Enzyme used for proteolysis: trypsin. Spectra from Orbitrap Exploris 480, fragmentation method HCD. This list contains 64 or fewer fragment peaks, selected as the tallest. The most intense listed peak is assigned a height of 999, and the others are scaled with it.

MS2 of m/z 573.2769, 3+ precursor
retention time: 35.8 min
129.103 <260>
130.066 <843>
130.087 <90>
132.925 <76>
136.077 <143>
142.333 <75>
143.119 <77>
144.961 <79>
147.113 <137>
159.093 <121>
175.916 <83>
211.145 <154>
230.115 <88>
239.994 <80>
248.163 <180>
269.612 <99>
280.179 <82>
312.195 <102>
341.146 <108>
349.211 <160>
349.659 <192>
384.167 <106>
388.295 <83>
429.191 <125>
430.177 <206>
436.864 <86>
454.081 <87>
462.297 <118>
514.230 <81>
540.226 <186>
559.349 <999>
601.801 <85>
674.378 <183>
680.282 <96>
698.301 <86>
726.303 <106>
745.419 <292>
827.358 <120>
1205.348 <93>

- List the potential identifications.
  EYHQWTQADPLTTK (secure, 99%)

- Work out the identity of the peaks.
  559.349: y5; 745.419: y7; 129.103: y1-H2O; 430.177: b3; 540.226: b4-H2O; 674.378: y6; 248.163: y2; 349.211: y3; 211.145: internal PL; 136.077: Y immonium; 147.113: y1; 429.191: internal YHQ; 159.093: W immonium; 827.358: b6-H2O; 462.297: y4; 726.303: b5-H2O; 312.195: internal PLT; 130.087: y1-NH3; 230.115: internal TQ; 280.179: y5^2